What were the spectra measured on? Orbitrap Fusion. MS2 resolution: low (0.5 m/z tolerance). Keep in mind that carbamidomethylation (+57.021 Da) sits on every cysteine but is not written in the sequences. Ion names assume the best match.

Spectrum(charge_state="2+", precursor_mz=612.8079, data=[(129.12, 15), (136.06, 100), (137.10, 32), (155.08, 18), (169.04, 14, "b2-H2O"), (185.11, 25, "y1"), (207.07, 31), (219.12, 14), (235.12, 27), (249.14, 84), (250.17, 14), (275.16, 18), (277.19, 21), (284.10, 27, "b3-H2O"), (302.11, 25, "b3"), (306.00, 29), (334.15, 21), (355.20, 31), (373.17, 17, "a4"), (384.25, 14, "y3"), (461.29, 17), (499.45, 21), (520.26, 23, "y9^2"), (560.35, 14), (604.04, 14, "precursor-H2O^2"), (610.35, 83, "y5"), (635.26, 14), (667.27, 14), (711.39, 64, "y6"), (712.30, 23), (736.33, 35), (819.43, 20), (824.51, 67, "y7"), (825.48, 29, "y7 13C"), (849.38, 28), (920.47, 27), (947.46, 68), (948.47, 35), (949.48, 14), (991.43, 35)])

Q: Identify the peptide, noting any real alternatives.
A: EGDVLTPEQAR(+10.01) [99%]

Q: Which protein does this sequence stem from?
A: mRNA turnover protein 4 homolog (MRTO4, Q9UKD2), residues 178 to 188.

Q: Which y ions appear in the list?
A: y1, y3, y5, y6, y7 and y9.

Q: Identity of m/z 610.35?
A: The signal at m/z 610.35 is annotated y5: the last 5 residues (PEQAR), charge 1+.